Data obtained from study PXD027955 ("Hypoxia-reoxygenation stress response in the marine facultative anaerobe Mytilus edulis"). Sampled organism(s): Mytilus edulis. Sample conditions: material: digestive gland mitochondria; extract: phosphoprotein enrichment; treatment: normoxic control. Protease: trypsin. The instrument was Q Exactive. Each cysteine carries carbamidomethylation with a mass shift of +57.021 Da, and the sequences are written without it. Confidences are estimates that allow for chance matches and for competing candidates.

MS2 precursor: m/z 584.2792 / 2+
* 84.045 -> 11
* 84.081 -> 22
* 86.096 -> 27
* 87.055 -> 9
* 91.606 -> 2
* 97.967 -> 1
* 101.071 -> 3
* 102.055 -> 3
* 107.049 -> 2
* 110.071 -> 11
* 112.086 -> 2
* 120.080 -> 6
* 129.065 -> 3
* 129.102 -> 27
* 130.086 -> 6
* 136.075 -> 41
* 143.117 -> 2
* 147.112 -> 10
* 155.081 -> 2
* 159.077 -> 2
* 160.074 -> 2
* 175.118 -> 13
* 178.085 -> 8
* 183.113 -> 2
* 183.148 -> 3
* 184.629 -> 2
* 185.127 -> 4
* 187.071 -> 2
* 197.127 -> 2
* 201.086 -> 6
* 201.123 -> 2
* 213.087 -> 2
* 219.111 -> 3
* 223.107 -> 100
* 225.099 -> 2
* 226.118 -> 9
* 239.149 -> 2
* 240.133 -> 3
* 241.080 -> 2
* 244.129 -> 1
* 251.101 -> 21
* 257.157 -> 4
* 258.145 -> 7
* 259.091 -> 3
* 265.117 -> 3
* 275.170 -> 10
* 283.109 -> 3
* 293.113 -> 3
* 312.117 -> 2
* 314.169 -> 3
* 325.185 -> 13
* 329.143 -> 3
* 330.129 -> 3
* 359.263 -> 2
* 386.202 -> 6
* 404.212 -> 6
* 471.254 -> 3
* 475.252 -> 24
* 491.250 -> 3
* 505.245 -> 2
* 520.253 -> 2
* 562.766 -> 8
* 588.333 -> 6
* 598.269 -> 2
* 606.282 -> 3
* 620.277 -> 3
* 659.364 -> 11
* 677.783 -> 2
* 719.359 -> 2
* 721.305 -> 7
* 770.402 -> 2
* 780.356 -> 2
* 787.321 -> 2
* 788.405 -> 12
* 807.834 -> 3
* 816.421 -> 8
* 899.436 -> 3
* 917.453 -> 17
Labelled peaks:
  84.05 immonium E-18
  84.08 immonium K-17
  86.10 immonium L/I
  101.07 immonium Q
  102.06 immonium E
  129.10 y1-18
  130.09 y1-17
  136.08 immonium Y
  147.11 y1
  185.13 int AI
  201.09 int EA
  223.11 a2
  241.08 int EE-18
  251.10 b2
  257.16 y2-18
  258.15 y2-17
  259.09 int EE
  265.12 int YE-28
  275.17 y2
  293.11 int YE
  312.12 int EEA-18
  314.17 int EAI
  329.14 int AEQ
  330.13 int EEA
  386.20 y3-18
  404.21 y3
  475.25 y4
  588.33 y5
  659.36 y6
  770.40 y7-18
  788.41 y7
  899.44 y8-18
  917.45 y8
Interpretation: SYEEAIAEQK (high, 99%)
Formula: C50H78N12O20
Monoisotopic mass: 1166.5455 Da
Mass error: -1.4 ppm
Share of listed intensity explained: 71%
Bond coverage: 8 of 9
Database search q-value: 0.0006
Species: Mytilus edulis
Order not shown by the fragments: S1-Y2